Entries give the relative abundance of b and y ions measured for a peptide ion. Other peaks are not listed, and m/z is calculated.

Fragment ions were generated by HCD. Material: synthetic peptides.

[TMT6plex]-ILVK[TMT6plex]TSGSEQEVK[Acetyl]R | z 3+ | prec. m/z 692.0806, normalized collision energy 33
175.119 [629] <y1>
343.254 [490] <b1>
345.224 [70] <y2>
444.293 [320] <y3>
456.338 [370] <b2>
456.836 [360] <b4++>
507.360 [210] <b5++>
550.876 [270] <b6++>
555.407 [140] <b3>
573.336 [60] <y4>
579.387 [160] <b7++>
622.903 [170] <b8++>
687.424 [569] <b9++>
701.394 [280] <y5>
751.453 [400] <b10++>
760.418 [350] <y11++>
809.952 [300] <y12++>
815.974 [999] <b11++>
830.437 [80] <y6>
865.509 [410] <b12++>
866.494 [869] <y13++>
917.469 [70] <y7>
950.561 [450] <b13++>
974.490 [150] <y8>
1061.522 [150] <y9>
1162.570 [190] <y10>

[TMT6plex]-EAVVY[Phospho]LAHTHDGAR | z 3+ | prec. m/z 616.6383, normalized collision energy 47
175.119 [659] <y1>
246.156 [40] <y2>
278.135 [30] <y5++>
303.178 [789] <y3>
359.213 [400] <b1>
418.204 [140] <y4>
430.250 [589] <b2>
529.318 [999] <b3>
555.263 [210] <y5>
628.387 [719] <b4>
656.311 [250] <y6>
793.370 [70] <y7>
864.407 [60] <y8>
871.416 [280] <b5>
984.500 [80] <b6>
1055.538 [50] <b7>

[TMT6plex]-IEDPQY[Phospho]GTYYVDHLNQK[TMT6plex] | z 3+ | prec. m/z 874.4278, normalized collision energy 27
343.254 [110] <b1>
376.276 [210] <y1>
434.764 [410] <y5++>
472.297 [110] <b2>
492.277 [230] <y6++>
504.334 [140] <y2>
541.811 [140] <y7++>
587.324 [899] <b3>
618.377 [470] <y3>
623.343 [200] <y8++>
704.875 [70] <y9++>
731.461 [320] <y4>
945.911 [150] <b13++>
983.547 [110] <y6>
1002.453 [210] <b14++>
1017.980 [999] <y14++>
1075.493 [90] <y15++>
1082.616 [90] <y7>
1123.504 [110] <b16++>
1753.756 [110] <b12>

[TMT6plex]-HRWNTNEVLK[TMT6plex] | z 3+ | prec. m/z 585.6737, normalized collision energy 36
262.169 [62] <b2++>
355.208 [31] <b3++>
367.229 [94] <b1>
376.276 [812] <y1>
412.230 [109] <b4++>
462.754 [78] <b5++>
489.360 [999] <y2>
519.775 [297] <b6++>
523.330 [31] <b2>
584.296 [780] <b7++>
588.428 [437] <y3>
633.831 [359] <b8++>
690.373 [187] <b9++>
694.896 [125] <y9++>
717.471 [250] <y4>
823.452 [47] <b4>
831.514 [125] <y5>
932.561 [94] <y6>
1046.604 [47] <y7>
1167.586 [125] <b7>
1232.684 [47] <y8>
1266.654 [78] <b8>

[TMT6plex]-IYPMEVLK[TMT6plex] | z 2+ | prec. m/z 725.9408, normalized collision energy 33
343.254 [959] <b1>
376.276 [699] <y1>
489.360 [290] <y2>
506.318 [939] <b2>
554.817 [180] <y7++>
588.428 [210] <y3>
734.411 [110] <b4>
848.511 [100] <y5>
863.453 [140] <b5>
945.564 [999] <y6>
962.522 [130] <b6>
1075.606 [110] <b7>
1108.627 [549] <y7>

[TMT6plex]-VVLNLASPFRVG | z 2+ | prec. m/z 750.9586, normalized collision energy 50
175.108 [20] <y2>
329.239 [999] <b1>
331.209 [80] <y3>
428.307 [629] <b2>
478.277 [20] <y4>
541.391 [330] <b3>
575.330 [100] <y5>
655.434 [579] <b4>
662.362 [30] <y6>
733.399 [30] <y7>
768.518 [120] <b5>
839.555 [50] <b6>
846.483 [20] <y8>
926.587 [20] <b7>
960.526 [20] <y9>
1073.610 [10] <y10>
1172.679 [20] <y11>

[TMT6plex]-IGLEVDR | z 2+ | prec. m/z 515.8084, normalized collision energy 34
175.119 [999] <y1>
290.146 [20] <y2>
343.254 [180] <b1>
389.214 [210] <y3>
400.276 [80] <b2>
513.360 [170] <b3>
518.257 [30] <y4>
631.341 [20] <y5>
642.402 [430] <b4>
688.362 [240] <y6>
741.471 [120] <b5>
856.498 [480] <b6>

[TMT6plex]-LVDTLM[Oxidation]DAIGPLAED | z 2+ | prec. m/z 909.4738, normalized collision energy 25
263.087 [20] <y2>
334.124 [60] <y3>
343.254 [20] <b1>
442.323 [30] <b2>
544.261 [280] <y5>
557.350 [40] <b3>
601.283 [639] <y6>
714.367 [100] <y7>
771.481 [70] <b5>
918.517 [50] <b6>
1033.544 [110] <b7>
1104.581 [330] <b8>
1217.665 [999] <b9>
1274.686 [400] <b10>
1484.823 [40] <b12>

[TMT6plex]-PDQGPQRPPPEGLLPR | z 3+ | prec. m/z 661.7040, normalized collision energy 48
175.119 [739] <y1>
272.172 [480] <y2>
385.256 [100] <y3>
391.232 [70] <y7++>
439.758 [100] <y8++>
442.250 [999] <b2>
488.285 [20] <y9++>
498.340 [40] <y4>
504.775 [140] <b7++>
553.301 [20] <b8++>
555.361 [370] <y5>
570.308 [320] <b3>
627.330 [509] <b4>
684.404 [70] <y6>
714.875 [70] <b11++>
724.383 [20] <b5>
743.386 [80] <b12++>
771.431 [50] <y14++>
781.457 [220] <y7>
852.441 [100] <b6>
878.509 [180] <y8>
975.562 [340] <y9>

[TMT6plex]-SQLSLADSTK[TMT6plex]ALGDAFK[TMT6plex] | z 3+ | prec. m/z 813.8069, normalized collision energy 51
317.202 [909] <b1>
376.276 [400] <y1>
445.261 [999] <b2>
523.344 [130] <y2>
558.345 [390] <b3>
594.381 [210] <y3>
645.377 [460] <b4>
709.408 [30] <y4>
758.461 [120] <b5>
766.430 [60] <y5>
829.498 [70] <b6>
879.514 [30] <y6>
944.525 [130] <b7>
950.551 [40] <y7>
1031.557 [30] <b8>
1132.605 [20] <b9>